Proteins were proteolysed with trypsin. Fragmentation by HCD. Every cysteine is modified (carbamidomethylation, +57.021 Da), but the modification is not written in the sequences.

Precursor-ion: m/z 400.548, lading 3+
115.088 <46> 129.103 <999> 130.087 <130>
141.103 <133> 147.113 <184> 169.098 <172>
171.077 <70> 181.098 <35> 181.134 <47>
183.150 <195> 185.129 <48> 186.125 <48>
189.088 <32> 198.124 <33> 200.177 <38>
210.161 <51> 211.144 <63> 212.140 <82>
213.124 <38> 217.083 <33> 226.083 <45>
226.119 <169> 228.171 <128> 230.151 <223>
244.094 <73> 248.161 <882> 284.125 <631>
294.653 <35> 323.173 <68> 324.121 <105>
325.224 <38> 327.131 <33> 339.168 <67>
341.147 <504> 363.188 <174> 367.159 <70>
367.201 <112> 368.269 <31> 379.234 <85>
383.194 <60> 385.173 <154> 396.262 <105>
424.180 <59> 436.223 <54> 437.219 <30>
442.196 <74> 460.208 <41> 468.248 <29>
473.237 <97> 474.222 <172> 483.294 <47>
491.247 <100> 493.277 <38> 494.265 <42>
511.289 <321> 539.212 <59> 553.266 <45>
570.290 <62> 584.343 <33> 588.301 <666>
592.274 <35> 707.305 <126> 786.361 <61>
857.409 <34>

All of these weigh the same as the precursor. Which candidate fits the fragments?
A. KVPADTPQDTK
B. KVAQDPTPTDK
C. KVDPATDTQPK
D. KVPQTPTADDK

A, KVPADTPQDTK. The b and y ion matches total 10 for A, 3 for B, 5 for C and 4 for D.

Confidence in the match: 99%
Peaks accounted for:
- y1-18, 129.103
- y2, 248.161
- y5, 588.301
- internal PAD, 284.125
- internal PQD, 341.147
- b5, 511.289
- y2-18, 230.151
- y1, 147.113
- y3, 363.188
- y4-17, 474.222
- internal PA, 169.098
- internal PQ, 226.119
- internal PADT, 385.173
- internal PA-28, 141.103
- y1-17, 130.087
- b2, 228.171
- b4, 396.262
- y4, 491.247
- y4-18, 473.237
- b4-17, 379.234
- internal DTPQ, 442.196
- internal QD, 244.094
- b2-17, 211.144
- y5-18, 570.290
- y7-18, 786.361
- internal VPAD, 383.194
- b2-18, 210.161
- a5, 483.294
- b5-17, 494.265
- a2, 200.177
- b3, 325.224
- b5-18, 493.277
- y5^2, 294.653
- y8-18, 857.409
- internal DT, 217.083
- internal PQ-28, 198.124
- internal DT-28, 189.088
- a4, 368.269